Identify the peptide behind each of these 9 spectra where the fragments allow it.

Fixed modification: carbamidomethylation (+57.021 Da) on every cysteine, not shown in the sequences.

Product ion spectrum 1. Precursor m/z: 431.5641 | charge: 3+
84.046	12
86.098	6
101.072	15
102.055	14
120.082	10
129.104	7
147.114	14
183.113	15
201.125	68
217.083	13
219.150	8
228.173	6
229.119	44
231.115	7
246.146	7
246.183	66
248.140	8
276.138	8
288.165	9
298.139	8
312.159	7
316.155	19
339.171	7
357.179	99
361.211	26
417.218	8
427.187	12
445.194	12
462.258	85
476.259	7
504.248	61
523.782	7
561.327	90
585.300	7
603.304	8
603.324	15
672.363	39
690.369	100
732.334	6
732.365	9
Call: DLQFVEVTDVK - 0.99
Peaks accounted for: 84.046 = immonium E-H2O, 86.098 = immonium L/I, 101.072 = immonium Q, 102.055 = immonium E, 120.082 = immonium F, 129.104 = y1-H2O, 147.114 = y1, 201.125 = a2, 217.083 = int. TD, 228.173 = y2-H2O, 229.119 = b2, 246.183 = y2, 248.140 = int. QF-CO, 276.138 = int. QF, 298.139 = int. VTD-H2O, 316.155 = int. VTD, 339.171 = b3-H2O, 357.179 = b3, 361.211 = y3, 445.194 = int. EVTD, 462.258 = y4, 504.248 = b4, 523.782 = y9-H2O++, 561.327 = y5, 585.300 = b5-H2O, 603.324 = b5, 672.363 = y6-H2O, 690.369 = y6, 732.365 = b6

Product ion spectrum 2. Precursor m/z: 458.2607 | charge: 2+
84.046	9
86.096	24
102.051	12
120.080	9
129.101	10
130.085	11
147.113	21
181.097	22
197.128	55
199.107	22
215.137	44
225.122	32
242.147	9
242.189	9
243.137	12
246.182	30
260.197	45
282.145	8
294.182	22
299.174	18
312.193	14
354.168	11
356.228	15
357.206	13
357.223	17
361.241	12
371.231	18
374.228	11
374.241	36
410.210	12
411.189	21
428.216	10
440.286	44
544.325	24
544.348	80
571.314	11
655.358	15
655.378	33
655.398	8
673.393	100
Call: ELEGLQVK - 0.99
Peaks accounted for: 84.046 = immonium E-H2O, 86.096 = immonium L/I, 129.101 = y1-H2O, 130.085 = y1-NH3, 147.113 = y1, 215.137 = a2, 225.122 = b2-H2O, 243.137 = b2, 246.182 = y2, 299.174 = int. GLQ, 354.168 = b3-H2O, 356.228 = y3-H2O, 374.241 = y3, 411.189 = b4-H2O, 428.216 = int. EGLQ, 544.348 = y5, 655.378 = y6-H2O, 673.393 = y6

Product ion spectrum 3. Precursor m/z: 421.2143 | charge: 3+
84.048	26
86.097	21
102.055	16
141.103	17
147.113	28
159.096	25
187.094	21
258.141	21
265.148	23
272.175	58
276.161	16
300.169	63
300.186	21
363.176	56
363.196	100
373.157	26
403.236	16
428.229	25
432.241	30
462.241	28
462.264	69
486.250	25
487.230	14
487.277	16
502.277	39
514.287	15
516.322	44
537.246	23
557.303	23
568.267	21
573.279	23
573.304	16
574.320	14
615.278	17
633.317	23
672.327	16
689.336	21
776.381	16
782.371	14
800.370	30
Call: LWWADQVSEK - 0.95
Peaks accounted for: 86.097 = immonium L/I, 102.055 = immonium E, 147.113 = y1, 258.141 = y2-H2O, 272.175 = a2, 300.169 = b2, 462.264 = y4, 486.250 = b3, 573.279 = y5-NH3, 672.327 = b5, 776.381 = y7, 782.371 = b6-H2O, 800.370 = b6

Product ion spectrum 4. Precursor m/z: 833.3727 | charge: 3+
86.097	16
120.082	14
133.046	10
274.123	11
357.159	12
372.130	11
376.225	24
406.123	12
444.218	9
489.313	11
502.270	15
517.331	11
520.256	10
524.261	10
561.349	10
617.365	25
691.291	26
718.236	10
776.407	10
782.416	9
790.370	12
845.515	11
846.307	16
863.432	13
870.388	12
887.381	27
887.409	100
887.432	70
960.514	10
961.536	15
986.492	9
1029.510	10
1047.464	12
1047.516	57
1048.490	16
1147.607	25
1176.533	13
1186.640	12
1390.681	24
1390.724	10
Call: TFTGLPCNCADQFVPVCGQNGR - 0.60
Peaks accounted for: 86.097 = immonium L/I, 120.082 = immonium F, 133.046 = immonium C(cam), 444.218 = y8++, 502.270 = b5-H2O, 691.291 = y6, 718.236 = int. PCNCAD, 790.370 = y7, 870.388 = y8-NH3, 887.409 = y8, 986.492 = y9

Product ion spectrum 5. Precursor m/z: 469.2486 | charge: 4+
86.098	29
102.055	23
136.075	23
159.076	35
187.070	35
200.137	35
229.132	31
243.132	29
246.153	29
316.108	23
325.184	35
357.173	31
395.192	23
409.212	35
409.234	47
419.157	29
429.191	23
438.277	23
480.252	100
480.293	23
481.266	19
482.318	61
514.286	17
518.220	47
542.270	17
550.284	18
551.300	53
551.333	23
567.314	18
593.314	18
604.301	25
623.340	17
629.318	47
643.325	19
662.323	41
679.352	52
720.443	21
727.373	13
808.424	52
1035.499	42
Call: GEELLSPLNLEQAAYAR - 0.99
Peaks accounted for: 86.098 = immonium L/I, 102.055 = immonium E, 136.075 = immonium Y, 159.076 = a2, 187.070 = b2, 229.132 = y2-NH3, 243.132 = int. EL, 246.153 = y2, 316.108 = b3, 325.184 = int. PLN, 357.173 = int. NLE, 409.212 = y3, 429.191 = b4, 480.252 = y4, 514.286 = a5, 542.270 = b5, 551.300 = y5, 567.314 = int. PLNLE, 623.340 = y11++, 629.318 = b6, 662.323 = y6-NH3, 679.352 = y6, 1035.499 = y9

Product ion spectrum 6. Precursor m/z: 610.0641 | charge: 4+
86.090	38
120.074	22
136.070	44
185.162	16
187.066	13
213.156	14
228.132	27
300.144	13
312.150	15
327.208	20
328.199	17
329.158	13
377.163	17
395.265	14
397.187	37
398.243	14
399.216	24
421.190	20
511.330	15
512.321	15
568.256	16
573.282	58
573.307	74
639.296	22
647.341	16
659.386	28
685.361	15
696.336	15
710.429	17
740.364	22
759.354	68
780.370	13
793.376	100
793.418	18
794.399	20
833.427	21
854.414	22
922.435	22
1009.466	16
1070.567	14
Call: INVLAAQYQSLLNSYGEPVDDK - 0.90
Peaks accounted for: 228.132 = b2, 327.208 = b3, 377.163 = y3, 398.243 = int. NVLA, 511.330 = b5, 573.282 = y5, 710.429 = b7, 759.354 = y7, 922.435 = y8, 1009.466 = y9, 1070.567 = b10-H2O

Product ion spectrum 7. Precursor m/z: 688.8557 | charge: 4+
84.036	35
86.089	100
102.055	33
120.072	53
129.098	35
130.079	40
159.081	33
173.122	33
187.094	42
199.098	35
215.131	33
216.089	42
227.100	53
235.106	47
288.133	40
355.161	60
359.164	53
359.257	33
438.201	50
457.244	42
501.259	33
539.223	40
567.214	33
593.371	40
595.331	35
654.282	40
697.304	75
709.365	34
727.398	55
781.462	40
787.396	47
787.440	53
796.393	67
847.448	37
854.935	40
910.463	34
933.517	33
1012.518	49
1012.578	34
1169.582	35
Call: TWALTTAVSIPEQDNIACTSPHVLK - 0.90
Peaks accounted for: 102.055 = immonium E, 288.133 = b2, 359.164 = b3, 359.257 = y3, 593.371 = y5, 781.462 = y7, 854.935 = y15++, 1012.518 = y9

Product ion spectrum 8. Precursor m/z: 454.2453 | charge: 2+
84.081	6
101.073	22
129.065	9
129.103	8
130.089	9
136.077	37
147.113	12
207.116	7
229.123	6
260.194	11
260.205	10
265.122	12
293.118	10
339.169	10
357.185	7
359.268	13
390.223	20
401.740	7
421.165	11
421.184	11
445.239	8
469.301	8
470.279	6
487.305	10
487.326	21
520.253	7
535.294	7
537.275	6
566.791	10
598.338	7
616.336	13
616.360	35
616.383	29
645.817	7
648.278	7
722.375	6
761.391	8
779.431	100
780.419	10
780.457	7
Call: GAYEQVIK - 0.99
Peaks accounted for: 84.081 = immonium K-NH3, 101.073 = a2, 129.065 = b2, 129.103 = y1-H2O, 136.077 = immonium Y, 147.113 = y1, 260.194 = y2, 359.268 = y3, 390.223 = y6++, 421.165 = b4, 445.239 = parent-H2O++, 487.326 = y4, 616.360 = y5, 761.391 = b7, 779.431 = y6

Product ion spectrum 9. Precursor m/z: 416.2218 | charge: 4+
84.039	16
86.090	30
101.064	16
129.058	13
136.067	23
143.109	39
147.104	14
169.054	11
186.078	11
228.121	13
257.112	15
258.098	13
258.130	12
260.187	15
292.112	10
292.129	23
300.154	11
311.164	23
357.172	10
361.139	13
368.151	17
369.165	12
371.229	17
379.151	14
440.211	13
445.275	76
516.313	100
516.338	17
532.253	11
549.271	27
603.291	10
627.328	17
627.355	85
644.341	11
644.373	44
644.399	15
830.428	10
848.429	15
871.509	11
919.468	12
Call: GIYQSLEGAVQAGQLK - 0.90
Peaks accounted for: 292.129 = int. YQ, 371.229 = y3-NH3, 445.275 = y4, 516.313 = y5, 532.253 = b5-NH3, 549.271 = b5, 627.355 = y6-NH3, 644.341 = b6-H2O, 644.373 = y6, 848.429 = b8, 871.509 = y9, 919.468 = b9

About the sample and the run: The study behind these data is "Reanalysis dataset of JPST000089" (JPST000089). Source organism: Homo sapiens. The protease here was trypsin. The instrument used was TripleTOF 5600.